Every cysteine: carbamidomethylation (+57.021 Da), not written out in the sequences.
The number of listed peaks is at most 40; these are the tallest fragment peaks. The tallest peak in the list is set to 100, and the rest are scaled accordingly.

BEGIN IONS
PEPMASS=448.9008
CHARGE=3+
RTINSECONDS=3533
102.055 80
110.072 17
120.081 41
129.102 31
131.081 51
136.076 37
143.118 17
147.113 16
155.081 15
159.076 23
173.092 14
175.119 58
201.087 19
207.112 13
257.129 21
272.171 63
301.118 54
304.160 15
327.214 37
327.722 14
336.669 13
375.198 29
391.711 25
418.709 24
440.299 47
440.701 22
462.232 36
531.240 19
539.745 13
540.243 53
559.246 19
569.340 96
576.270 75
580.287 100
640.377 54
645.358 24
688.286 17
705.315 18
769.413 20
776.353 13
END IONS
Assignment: RAVLEAENSAER - firm
Mods: none | Molecular formula: C54H93N19O21 | Calculated mass: 1343.6793 Da | Error: +0.9 ppm | Observed mass: 1343.681 Da | Stretches of unproven order: R1-V3
Annotation:
569.340,b5
102.055,immonium E
576.270,y5
175.119,y1
640.377,b6
440.299,b4
327.214,b3
462.232,y4
375.198,y3
769.413,b7
559.246,y5-NH3
705.315,y6
688.286,y6-NH3
304.160,y2
776.353,y7

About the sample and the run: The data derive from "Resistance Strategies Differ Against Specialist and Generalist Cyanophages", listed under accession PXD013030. The sample: organism: Synechococcus; treatment: cyanophage infection. Protease for the digest: trypsin. The fragmentation method was HCD, and the measurements were made on Q Exactive.